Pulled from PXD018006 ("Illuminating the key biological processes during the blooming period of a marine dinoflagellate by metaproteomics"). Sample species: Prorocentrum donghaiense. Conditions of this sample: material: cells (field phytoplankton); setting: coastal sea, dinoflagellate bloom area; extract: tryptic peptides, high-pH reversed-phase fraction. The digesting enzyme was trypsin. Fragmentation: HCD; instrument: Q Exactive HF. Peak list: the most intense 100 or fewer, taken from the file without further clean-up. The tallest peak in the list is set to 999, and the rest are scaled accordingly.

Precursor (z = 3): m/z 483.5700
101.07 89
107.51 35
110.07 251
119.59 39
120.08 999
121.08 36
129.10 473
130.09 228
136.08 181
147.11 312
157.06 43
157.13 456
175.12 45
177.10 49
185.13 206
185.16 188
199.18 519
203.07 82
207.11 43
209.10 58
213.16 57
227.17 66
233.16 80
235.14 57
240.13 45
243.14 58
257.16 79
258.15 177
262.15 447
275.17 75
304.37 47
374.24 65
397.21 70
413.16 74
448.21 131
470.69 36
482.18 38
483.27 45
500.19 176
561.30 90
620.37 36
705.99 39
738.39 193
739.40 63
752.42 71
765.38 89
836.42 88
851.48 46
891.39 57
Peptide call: HAGM[Oxidation]SIAGFLADSR (confident)
Modifications: oxidation on M4; Molecular formula: C61H97N19O20S; Calculated monoisotopic mass: 1447.6878 Da; Share of listed intensity explained: 36%; Cleavages seen: 9 of 13; Order not shown by the fragments: H1-A2, G3-M4, G8-F9, A11-D12
Explained peaks: 175.12 y1, 262.15 y2, 448.21 y4, 561.30 y5, 765.38 y7, 836.42 y8, 209.10 b2, 413.16 b4, 500.19 b5, 110.07 imm H, 120.08 imm F, 121.08 imm F iso1